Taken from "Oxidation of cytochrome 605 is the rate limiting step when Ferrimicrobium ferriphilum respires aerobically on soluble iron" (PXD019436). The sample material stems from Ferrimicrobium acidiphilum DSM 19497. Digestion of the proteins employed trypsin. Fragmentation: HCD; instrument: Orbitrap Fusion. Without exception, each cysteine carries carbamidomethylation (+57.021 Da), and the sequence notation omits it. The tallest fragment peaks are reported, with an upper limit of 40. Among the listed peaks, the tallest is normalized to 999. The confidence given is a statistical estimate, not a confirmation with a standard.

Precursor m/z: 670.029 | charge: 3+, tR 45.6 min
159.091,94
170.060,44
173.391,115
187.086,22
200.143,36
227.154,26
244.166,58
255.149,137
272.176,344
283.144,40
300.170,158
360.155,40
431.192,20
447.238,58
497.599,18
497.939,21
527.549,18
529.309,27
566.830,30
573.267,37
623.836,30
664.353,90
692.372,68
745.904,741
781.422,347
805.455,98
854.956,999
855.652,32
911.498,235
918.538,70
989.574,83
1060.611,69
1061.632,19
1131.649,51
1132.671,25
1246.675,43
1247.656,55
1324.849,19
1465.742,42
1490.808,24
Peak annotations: y2 +PK 244.166, y4 +RE 529.309, y5 +Y 692.372, y6 +L 805.455, y7 +I 918.538, y8 +A 989.574, y9 +A 1060.611, y10 +A 1131.649, y11 +D 1246.675, y11²⁺ 623.836, y13 +PF 1490.808, y13²⁺ 745.904, y14²⁺ +A 781.422, y15²⁺ +F 854.956, y16²⁺ +L 911.498, b2 +WL 300.170, b3 +F 447.238, a2 272.176, prec-NH3³⁺ 664.353, int. PFD 360.155, int. APFD 431.192, int. PFDAAA 573.267, immonium W 159.091
Assignment: WLFAPFDAAAILYREPK, firm, 99%
Modifications: none; Molecular formula: C99H142N22O23; Calculated monoisotopic mass: 2007.0618 Da; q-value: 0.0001; Protein match: L-2,4-diaminobutyrate decarboxylase (ddc, A0A0D8FQK6); Species: Ferrimicrobium acidiphilum; Residues whose order the peaks leave open: P5-F6, R14-E15, P16-K17